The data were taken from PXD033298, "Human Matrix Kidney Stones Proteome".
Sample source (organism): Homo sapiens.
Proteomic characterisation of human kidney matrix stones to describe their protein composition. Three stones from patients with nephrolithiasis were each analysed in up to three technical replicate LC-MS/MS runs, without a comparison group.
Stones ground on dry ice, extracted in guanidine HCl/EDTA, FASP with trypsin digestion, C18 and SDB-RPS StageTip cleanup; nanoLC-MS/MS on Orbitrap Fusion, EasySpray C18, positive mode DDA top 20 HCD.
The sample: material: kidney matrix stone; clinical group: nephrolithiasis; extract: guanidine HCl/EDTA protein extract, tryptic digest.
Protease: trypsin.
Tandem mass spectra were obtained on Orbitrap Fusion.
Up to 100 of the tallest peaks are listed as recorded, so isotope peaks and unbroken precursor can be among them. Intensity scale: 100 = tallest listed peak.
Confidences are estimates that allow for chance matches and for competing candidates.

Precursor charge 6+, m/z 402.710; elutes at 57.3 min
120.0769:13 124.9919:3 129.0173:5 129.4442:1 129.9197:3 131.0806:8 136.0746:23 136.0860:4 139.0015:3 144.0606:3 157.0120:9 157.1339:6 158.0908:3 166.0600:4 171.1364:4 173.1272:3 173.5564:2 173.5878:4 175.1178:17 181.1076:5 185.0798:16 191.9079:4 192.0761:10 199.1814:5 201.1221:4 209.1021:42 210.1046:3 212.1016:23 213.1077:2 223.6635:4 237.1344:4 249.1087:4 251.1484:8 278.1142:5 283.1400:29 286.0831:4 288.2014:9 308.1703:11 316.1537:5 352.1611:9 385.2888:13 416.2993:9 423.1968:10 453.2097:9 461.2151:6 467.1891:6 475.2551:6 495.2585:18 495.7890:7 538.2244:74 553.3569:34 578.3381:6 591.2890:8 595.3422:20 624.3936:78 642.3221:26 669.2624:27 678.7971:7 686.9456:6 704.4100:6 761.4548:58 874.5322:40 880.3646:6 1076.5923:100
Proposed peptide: AHVDDMPNALSALSDLHAHKLR
Reliability: 99%
Molecular formula: C103H167N33O32S; Bonds covered: 15 of 21; Precursor neutral mass: 2410.216 Da
Fragment assignments: 175.1178 = y(1) | 288.2014 = y(2) | 416.2993 = y(3) | 553.3569 = y(4) | 624.3936 = y(5) | 761.4548 = y(6) | 874.5322 = y(7) | 1076.5923 = y(9) | 595.3422 = y(10)++ | 209.1021 = b(2) | 308.1703 = b(3) | 423.1968 = b(4) | 212.1016 = b(4)++ | 538.2244 = b(5) | 669.2624 = b(6) | 880.3646 = b(8) | 158.0908 = y(1)-NH3 | 181.1076 = a(2) | 173.1272 = internal-LS-CO | 201.1221 = internal-LS | 237.1344 = internal-HV | 251.1484 = internal-LH | 283.1400 = internal-PNA | 352.1611 = internal-HVD | 453.2097 = internal-SDLH | 467.1891 = internal-HVDD | 210.1046 = b(2) M+1